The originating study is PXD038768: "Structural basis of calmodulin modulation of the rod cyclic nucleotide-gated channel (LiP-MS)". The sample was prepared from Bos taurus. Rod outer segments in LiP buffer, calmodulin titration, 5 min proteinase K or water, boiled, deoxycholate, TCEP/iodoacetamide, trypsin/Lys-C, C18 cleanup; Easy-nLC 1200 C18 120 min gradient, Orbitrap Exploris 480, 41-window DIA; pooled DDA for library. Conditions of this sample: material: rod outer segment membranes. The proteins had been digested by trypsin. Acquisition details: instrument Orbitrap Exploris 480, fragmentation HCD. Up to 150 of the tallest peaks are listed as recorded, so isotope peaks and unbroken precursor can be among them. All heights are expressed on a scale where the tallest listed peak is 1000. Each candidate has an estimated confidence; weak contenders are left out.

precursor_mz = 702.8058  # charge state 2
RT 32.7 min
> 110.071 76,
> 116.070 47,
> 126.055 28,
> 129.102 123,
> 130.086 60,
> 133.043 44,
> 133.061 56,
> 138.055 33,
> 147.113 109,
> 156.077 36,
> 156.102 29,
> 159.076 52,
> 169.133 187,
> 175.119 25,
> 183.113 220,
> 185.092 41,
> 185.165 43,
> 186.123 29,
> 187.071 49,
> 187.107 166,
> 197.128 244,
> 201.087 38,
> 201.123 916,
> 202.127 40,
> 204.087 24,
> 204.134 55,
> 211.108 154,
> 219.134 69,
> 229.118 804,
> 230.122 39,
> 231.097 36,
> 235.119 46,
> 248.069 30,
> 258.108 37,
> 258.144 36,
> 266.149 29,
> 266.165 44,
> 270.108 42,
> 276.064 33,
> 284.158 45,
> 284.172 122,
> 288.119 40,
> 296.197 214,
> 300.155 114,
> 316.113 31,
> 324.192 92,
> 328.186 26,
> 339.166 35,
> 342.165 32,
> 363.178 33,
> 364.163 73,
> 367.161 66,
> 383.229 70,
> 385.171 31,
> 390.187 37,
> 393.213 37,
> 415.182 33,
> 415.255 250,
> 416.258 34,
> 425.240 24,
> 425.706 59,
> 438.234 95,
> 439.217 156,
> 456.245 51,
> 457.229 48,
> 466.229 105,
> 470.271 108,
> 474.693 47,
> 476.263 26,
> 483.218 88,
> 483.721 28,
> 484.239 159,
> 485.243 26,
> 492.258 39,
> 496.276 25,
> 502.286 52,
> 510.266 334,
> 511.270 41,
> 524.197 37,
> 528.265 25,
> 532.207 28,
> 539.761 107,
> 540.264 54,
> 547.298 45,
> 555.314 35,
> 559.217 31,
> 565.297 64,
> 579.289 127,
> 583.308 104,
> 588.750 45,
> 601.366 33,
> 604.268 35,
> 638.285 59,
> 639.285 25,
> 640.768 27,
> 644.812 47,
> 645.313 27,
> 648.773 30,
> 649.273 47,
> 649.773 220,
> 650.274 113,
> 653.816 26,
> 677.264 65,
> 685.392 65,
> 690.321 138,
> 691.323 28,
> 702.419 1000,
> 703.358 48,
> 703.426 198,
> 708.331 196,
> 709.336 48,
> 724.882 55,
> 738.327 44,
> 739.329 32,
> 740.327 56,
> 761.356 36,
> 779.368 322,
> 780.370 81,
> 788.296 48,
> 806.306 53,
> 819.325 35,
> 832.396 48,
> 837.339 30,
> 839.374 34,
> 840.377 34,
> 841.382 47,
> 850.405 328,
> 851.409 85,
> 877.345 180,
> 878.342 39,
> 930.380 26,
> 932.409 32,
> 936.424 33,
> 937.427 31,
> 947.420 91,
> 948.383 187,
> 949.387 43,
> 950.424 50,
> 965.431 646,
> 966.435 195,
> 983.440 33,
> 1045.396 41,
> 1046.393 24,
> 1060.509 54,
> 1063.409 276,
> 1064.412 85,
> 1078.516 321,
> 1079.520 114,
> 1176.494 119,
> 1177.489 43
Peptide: EVIDAAES[Phospho]PEHK - very high, 99%
Modifications: phosphorylation on S8 | Monoisotopic mass: 1403.5970 Da | Error: +0.0 ppm | Cleavages seen: 10 of 11 | From protein: Monocarboxylate transporter 1 (SLC16A1, Q3MHW6) | Taxon: Bos taurus | Residues whose order the peaks leave open: P9-E10
Fragment ions: 147.113 is y1, 284.172 is y2, 510.266 is y4, 677.264 is y5, 806.306 is y6, 877.345 is y7, 948.383 is y8, 474.693 is y8(2+), 1063.409 is y9, 532.207 is y9(2+), 1176.494 is y10, 588.750 is y10(2+), 638.285 is y11(2+), 229.118 is b2, 457.229 is b4, 528.265 is b5, 129.102 is y1-18, 130.086 is y1-17, 492.258 is y4-18, 579.289 is y5-98, 708.331 is y6-98, 788.296 is y6-18, 779.368 is y7-98, 390.187 is y7-98(2+), 850.405 is y8-98, 425.706 is y8-98(2+), 965.431 is y9-98, 1045.396 is y9-18, 483.218 is y9-98(2+), 1078.516 is y10-98, 539.761 is y10-98(2+), 211.108 is b2-18, 324.192 is b3-18, 439.217 is b4-18, 201.123 is a2, 653.816 is p-98(2+), 159.076 is internal DA-28, 187.071 is internal DA, 201.087 is internal AE, 258.108 is internal DAA, 300.155 is internal IDA, 328.186 is internal VID, 364.163 is internal PEH, 110.071 is Imm-H, 202.127 is a2 isotope, 230.122 is b2 isotope, 483.721 is y9-98(2+) isotope, 511.270 is y4 isotope, 540.264 is y10-98(2+) isotope, 709.336 is y6-98 isotope, 780.370 is y7-98 isotope, 851.409 is y8-98 isotope, 878.342 is y7 isotope, 949.387 is y8 isotope, 966.435 is y9-98 isotope, 1046.393 is y9-18 isotope, 1064.412 is y9 isotope, 1079.520 is y10-98 isotope, 1177.489 is y10 isotope